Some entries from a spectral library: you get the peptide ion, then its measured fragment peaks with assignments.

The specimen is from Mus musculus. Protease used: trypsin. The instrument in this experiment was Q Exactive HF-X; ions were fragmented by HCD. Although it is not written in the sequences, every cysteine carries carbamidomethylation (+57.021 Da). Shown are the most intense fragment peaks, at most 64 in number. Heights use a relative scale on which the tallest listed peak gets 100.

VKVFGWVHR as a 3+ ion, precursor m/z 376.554
<pre>
110.072	100 [Imm-H]
120.081	64 [Imm-F]
129.103	83
130.065	8
132.081	8
136.076	40
147.113	4
158.093	4 [y1-NH3]
159.092	26 [Imm-W]
166.114	12
170.060	25
175.119	38 [y1]
183.150	5
197.129	7
201.123	8
219.150	19
223.628	18
228.172	7 [b2]
244.166	14
247.143	5
249.160	7
250.163	8
253.093	10
266.635	28
271.176	4
280.633	12
283.145	10
288.204	10
289.133	7
303.927	7
304.169	4
306.160	4
312.178	19 [y2]
327.676	6 [y5 2+]
337.856	4
338.185	5
343.531	4 [y8 3+]
346.660	4
348.165	3
352.189	6
380.701	5
397.184	9
401.212	12 [y6 2+]
411.247	19 [y3]
419.244	28
423.199	20
439.229	3
442.303	9
450.745	6 [y7 2+]
470.719	19
474.282	6
494.755	4
510.269	8
514.794	6 [y8 2+]
532.263	5
560.257	7
566.312	33
587.366	5
588.370	8
597.328	6 [y4]
654.348	34 [y5]
760.393	4
801.416	22 [y6]
900.483	4 [y7]
</pre>
P(correct): 0.99

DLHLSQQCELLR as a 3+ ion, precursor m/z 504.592
<pre>
101.072	8 [Imm-Q]
102.056	5 [Imm-E]
110.072	6 [Imm-H]
120.081	100
129.066	3
129.102	14
130.087	3
133.043	5 [Imm-C(cam)]
136.076	11
147.113	8
169.134	4
173.129	10
175.119	16 [y1]
177.103	17
197.128	3
201.124	6 [a2]
205.098	20
215.139	3
215.711	3
216.226	4
260.198	4
262.118	3
288.203	10 [y2]
303.938	4
338.674	3 [b6-H2O 2+]
347.680	3 [b6 2+]
366.177	10 [b3]
373.280	3
398.179	5
401.288	14 [y3]
433.203	4
437.576	4
448.229	3
479.264	6 [b4]
488.224	3
494.260	6
502.321	3
512.317	3 [y4-H2O]
528.264	3
530.330	16 [y4]
546.291	3
548.281	4 [b5-H2O]
549.822	6
566.296	6 [b5]
570.812	4
584.807	4
601.402	7
607.338	4
615.326	3
655.862	12
676.336	3 [b6-H2O]
689.433	4
690.360	17 [y5]
694.350	5 [b6]
736.393	4
746.450	4
801.397	3 [y6-NH3]
802.475	7
803.470	23
811.381	4
822.406	3 [b7]
859.492	12
860.493	45
910.456	5
</pre>
P(correct): 0.99

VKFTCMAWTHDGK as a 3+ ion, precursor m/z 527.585
<pre>
102.056	12
104.053	9 [Imm-M]
110.072	17 [Imm-H]
120.081	17 [Imm-F]
129.102	88 [y1-H2O]
130.087	5 [y1-NH3]
133.043	5 [Imm-C(cam)]
136.076	13
141.103	5
147.113	11 [y1]
159.092	15 [Imm-W]
175.119	19
186.124	5 [y2-H2O]
199.072	5
204.134	8 [y2]
214.119	10
221.103	6
221.129	6
226.083	24
228.171	6 [b2]
244.093	36
244.166	5
248.114	7
249.098	15
280.129	9
288.203	17
294.181	5
297.156	18
306.700	8
319.161	6 [y3]
325.151	15
343.161	5
348.166	15
377.145	5
394.174	5
414.247	17
416.262	27
422.168	5
439.193	12 [y4-NH3]
456.220	9 [y4]
460.267	5
464.758	5
487.299	72
490.229	5
499.335	100
519.782	25
520.276	10
552.278	11
557.268	12 [y5]
579.297	29
600.384	40
603.758	5 [y10 2+]
638.836	14
677.289	7 [y11 2+]
692.381	9
697.402	10
714.426	79
725.399	8
741.340	4 [y12 2+]
743.347	12 [y6]
791.450	10
813.496	30
814.383	10 [y7]
938.504	10
</pre>
P(correct): 0.99